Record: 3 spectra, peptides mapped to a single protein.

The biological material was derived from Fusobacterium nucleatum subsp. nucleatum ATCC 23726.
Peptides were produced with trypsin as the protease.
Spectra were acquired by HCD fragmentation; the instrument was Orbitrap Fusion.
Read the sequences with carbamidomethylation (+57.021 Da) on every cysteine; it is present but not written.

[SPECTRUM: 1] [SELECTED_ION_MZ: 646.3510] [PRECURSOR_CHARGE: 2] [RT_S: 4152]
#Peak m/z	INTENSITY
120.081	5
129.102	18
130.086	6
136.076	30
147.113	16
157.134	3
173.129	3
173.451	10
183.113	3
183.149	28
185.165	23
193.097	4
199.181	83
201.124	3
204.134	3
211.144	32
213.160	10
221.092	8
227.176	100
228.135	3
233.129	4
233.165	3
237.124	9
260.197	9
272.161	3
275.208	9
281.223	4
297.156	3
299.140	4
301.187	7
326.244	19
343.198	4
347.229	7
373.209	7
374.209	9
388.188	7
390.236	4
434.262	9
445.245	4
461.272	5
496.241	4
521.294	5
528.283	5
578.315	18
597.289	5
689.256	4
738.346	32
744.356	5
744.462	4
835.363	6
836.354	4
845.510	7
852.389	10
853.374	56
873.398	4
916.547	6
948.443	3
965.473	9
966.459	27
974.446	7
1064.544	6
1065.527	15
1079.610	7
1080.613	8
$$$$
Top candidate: ILVIN[+0.9840]CGSSSLK, 0.99
Labelled peaks: 129.10 (y1-H2O); 130.09 (y1-NH3); 147.11 (y1); 173.13 (int(SL-CO)); 183.11 (int(SL-H2O)); 185.17 (int(LV-CO)); 199.18 (a2); 201.12 (int(SL)); 213.16 (int(LV)); 227.18 (b2); 260.20 (y2); 326.24 (b3); 347.23 (y3); 434.26 (y4); 521.29 (y5); 578.32 (y6); 738.35 (y7); 835.36 (y8-H2O); 836.35 (y8-NH3); 853.37 (y8); 948.44 (y9-H2O); 966.46 (y9); 1065.53 (y10)

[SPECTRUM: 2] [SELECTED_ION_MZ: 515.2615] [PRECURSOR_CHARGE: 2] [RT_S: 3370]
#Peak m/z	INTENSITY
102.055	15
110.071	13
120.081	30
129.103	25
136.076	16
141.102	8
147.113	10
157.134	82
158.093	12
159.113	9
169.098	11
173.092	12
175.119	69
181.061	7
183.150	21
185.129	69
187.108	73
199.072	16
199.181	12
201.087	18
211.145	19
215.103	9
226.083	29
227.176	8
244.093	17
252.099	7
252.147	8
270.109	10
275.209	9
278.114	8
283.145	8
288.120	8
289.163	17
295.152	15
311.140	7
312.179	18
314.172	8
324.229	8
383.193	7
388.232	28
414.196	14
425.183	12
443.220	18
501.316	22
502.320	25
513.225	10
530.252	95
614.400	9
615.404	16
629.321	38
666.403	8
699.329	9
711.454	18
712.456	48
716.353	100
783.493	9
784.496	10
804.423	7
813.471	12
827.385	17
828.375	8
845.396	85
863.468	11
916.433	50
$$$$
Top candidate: LAESVSMHR, 0.99
Labelled peaks: 102.06 (imm E); 110.07 (imm H); 157.13 (a2); 158.09 (y1-NH3); 159.11 (int(SV-CO)); 169.10 (int(SV-H2O)); 173.09 (int(AE-CO)); 175.12 (y1); 185.13 (b2); 187.11 (int(SV)); 201.09 (int(AE)); 270.11 (int(AES-H2O)); 288.12 (int(AES)); 295.15 (y2-NH3); 312.18 (y2); 314.17 (b3); 383.19 (b4-H2O); 414.20 (y7-H2O^2); 443.22 (y3); 513.23 (y4-NH3); 530.25 (y4); 629.32 (y5); 699.33 (y6-NH3); 716.35 (y6); 827.39 (y7-H2O); 828.38 (y7-NH3); 845.40 (y7); 916.43 (y8)

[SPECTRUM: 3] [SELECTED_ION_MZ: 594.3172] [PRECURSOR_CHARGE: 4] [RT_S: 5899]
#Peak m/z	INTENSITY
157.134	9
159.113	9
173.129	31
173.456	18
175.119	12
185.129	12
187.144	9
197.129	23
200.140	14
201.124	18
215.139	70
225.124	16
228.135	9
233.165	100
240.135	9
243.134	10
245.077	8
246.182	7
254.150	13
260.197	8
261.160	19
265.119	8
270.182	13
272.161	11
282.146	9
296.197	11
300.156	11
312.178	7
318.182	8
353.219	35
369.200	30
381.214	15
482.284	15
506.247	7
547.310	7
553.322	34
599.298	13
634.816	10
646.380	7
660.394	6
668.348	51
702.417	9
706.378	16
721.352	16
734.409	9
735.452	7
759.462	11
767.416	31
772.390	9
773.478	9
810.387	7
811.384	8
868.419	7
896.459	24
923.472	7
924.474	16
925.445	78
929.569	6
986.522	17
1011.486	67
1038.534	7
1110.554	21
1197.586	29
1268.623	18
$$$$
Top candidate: HLTDKEIGVIASVDEVDAIGHR, 0.99
Labelled peaks: 175.12 (y1); 254.15 (int(IAS-H2O)); 270.18 (int(IGV)); 272.16 (int(IAS)); 282.15 (int(EIG-H2O)); 300.16 (int(EIG)); 312.18 (y2); 369.20 (y3); 482.28 (y4); 506.25 (y9^2); 553.32 (y5); 599.30 (y11^2); 634.82 (y12^2); 668.35 (y6); 767.42 (y7); 896.46 (y8); 1011.49 (y9); 1110.55 (y10); 1197.59 (y11); 1268.62 (y12)

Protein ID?
Acetate kinase (ackA, Q8RED7).

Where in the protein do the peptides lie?
ILVINCGSSSLK (3-14), HLTDKEIGVIASVDEVDAIGHR (71-92), LAESVSMHR (300-308).

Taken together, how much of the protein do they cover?
43 of 398 residues (11%).